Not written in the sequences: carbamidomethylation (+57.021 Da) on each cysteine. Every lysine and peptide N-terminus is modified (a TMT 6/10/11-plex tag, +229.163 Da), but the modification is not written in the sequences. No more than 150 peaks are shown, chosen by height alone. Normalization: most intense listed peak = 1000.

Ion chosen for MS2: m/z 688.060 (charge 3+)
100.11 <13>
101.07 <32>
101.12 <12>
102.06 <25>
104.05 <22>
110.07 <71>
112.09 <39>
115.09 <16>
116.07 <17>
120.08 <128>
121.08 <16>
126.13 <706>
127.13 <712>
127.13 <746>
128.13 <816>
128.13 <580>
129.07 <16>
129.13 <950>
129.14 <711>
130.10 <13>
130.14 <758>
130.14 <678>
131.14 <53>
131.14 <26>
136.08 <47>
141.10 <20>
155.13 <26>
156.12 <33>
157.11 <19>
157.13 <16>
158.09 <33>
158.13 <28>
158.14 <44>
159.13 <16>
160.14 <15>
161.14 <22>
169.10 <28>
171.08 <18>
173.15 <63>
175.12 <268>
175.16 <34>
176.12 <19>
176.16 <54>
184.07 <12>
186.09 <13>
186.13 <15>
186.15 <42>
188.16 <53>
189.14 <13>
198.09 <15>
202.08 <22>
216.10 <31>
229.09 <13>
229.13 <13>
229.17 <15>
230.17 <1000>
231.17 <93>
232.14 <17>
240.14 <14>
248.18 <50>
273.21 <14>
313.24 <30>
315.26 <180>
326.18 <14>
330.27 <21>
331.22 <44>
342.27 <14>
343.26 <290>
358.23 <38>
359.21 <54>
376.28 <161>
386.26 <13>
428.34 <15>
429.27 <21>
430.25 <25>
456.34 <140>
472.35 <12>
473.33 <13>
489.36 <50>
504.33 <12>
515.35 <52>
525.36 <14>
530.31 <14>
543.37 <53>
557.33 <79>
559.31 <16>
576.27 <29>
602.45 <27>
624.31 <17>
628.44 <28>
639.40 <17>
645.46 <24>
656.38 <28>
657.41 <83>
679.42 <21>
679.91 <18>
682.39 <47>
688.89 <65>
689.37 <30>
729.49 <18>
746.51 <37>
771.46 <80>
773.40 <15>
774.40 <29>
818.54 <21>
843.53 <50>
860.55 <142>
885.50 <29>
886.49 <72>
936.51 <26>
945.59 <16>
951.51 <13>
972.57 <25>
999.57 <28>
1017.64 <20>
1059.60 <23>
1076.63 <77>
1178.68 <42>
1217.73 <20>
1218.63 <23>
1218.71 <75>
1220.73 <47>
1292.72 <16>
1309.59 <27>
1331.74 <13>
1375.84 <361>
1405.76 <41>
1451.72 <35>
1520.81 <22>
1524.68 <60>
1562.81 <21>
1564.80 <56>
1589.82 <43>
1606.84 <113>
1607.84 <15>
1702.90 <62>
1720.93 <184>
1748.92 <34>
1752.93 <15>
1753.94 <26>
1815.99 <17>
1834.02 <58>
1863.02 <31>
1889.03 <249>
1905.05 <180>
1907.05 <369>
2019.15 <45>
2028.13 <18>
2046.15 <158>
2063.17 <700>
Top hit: ILSNNNTSENTLKR, 0.99
Mods: only the fixed ones | Formula: C81[13C]8H154N24[15N]2O29 | Bonds covered: 11 of 13 | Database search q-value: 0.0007 | Protein match: Transient receptor potential cation channel subfamily M member 7 (TRPM7, Q96QT4)
Assigned peaks:
mz,ion
230.17,tag ion
129.13,reporter ion
128.13,reporter ion
130.14,reporter ion
127.13,reporter ion
127.13,reporter ion
129.14,reporter ion
126.13,reporter ion
130.14,reporter ion
128.13,reporter ion
343.26,b1
175.12,y1
315.26,a1
860.55,y5
456.34,b2
1606.84,y12
231.17,tag ion 13C
657.41,b4
771.46,b5
1076.63,y7
1702.90,y13-NH3
543.37,b3
131.14,reporter ion
515.35,y2-NH3
843.53,y5-NH3
682.39,p-NH3^3+
1589.82,y12-NH3
1405.76,y10
112.09,imm(R-NH3)
746.51,y4
158.09,y1-NH3
885.50,b6
628.44,y3-NH3
131.14,reporter ion
102.06,imm(E)
972.57,y6-NH3
645.46,y3
1059.60,y7-NH3
176.12,y1 13C
157.11,y1-H2O
729.49,y4-NH3
639.40,b4-H2O
1607.84,y12 13C
428.34,a2
525.36,b3-H2O

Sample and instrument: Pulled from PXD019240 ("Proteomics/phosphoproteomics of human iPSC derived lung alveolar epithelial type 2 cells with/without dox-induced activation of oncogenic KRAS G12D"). In terms of species, the sample is from Homo sapiens. Experimental condition: strain: iPSC line with NKX2-1 GFP and SFTPC tdTomato reporters; material: iPSC-derived alveolar epithelial type 2 cells; genotype: doxycycline-inducible KRAS G12D in AAVS1; extract: whole proteome; tmt mix: doxycycline vs vehicle. The protease used was trypsin. Instrument | Q Exactive HF-X. The peak lists were processed by MaxQuant, which moves fragments of known charge to their 1+ m/z.